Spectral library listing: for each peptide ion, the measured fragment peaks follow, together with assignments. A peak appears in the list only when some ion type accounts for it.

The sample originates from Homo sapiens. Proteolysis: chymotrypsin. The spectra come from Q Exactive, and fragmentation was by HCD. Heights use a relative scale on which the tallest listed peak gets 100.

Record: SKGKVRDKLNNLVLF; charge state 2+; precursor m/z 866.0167
add_peak(185.165, 3) internal-LV-CO
add_peak(199.108, 2) b2-NH3+
add_peak(213.160, 3) internal-LV
add_peak(216.134, 6) b2+
add_peak(228.134, 2) internal-LN
add_peak(229.093, 2) internal-NN
add_peak(279.170, 4) y2+
add_peak(327.203, 2) internal-NLV
add_peak(342.178, 3) internal-LNN
add_peak(401.250, 2) b4+
add_peak(441.243, 2) internal-NNLV
add_peak(500.320, 2) b5+
add_peak(612.347, 3) b11-NH3++
add_peak(620.860, 7) b11++
add_peak(656.422, 3) b6+
add_peak(668.393, 3) b12-H2O++
add_peak(668.890, 12) b12-NH3++
add_peak(677.401, 43) b12++
add_peak(717.932, 5) b13-H2O++
add_peak(718.423, 24) b13-NH3++
add_peak(726.935, 100) b13++
add_peak(758.456, 2) y13++
add_peak(771.448, 8) b7+
add_peak(774.475, 3) b14-H2O++
add_peak(774.966, 12) b14-NH3++
add_peak(783.478, 66) b14++
add_peak(857.017, 6) prec-H2O++
add_peak(857.507, 11) prec-NH3++
add_peak(899.544, 3) b8+
add_peak(960.586, 2) y8+
add_peak(1012.620, 4) b9+
add_peak(1126.673, 4) b10+
add_peak(1240.720, 2) b11+
add_peak(1353.793, 3) b12+
add_peak(1452.866, 2) b13+
Certainty: 99%

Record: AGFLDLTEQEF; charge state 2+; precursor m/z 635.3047
add_peak(120.081, 100) imm. F
add_peak(129.066, 4) b2+
add_peak(166.086, 81) y1+
add_peak(201.123, 4) internal-LD-CO
add_peak(203.102, 4) internal-TE-CO
add_peak(205.097, 4) internal-GF
add_peak(213.087, 4) internal-TE-H2O
add_peak(229.118, 6) internal-LD
add_peak(230.113, 3) internal-EQ-CO
add_peak(231.096, 6) internal-TE
add_peak(240.098, 16) internal-EQ-H2O
add_peak(258.108, 21) internal-EQ
add_peak(276.134, 31) b3+
add_peak(277.117, 39) y2-H2O+
add_peak(295.129, 5) y2+
add_peak(312.155, 3) internal-DLT-H2O
add_peak(318.181, 3) internal-GFL
add_peak(330.166, 4) internal-DLT
add_peak(341.145, 3) internal-TEQ-H2O
add_peak(359.156, 12) internal-TEQ
add_peak(361.223, 9) a4+
add_peak(376.187, 7) internal-FLD
add_peak(389.218, 6) b4+
add_peak(405.176, 16) y3-H2O+
add_peak(423.187, 6) y3+
add_peak(433.208, 6) internal-GFLD
add_peak(476.250, 5) a5+
add_peak(486.234, 8) b5-H2O+
add_peak(488.200, 9) internal-TEQE
add_peak(504.245, 18) b5+
add_peak(589.336, 4) a6+
add_peak(617.331, 7) b6+
add_peak(700.366, 6) b7-H2O+
add_peak(718.377, 4) b7+
add_peak(829.407, 6) b8-H2O+
add_peak(847.419, 4) b8+
Certainty: 99%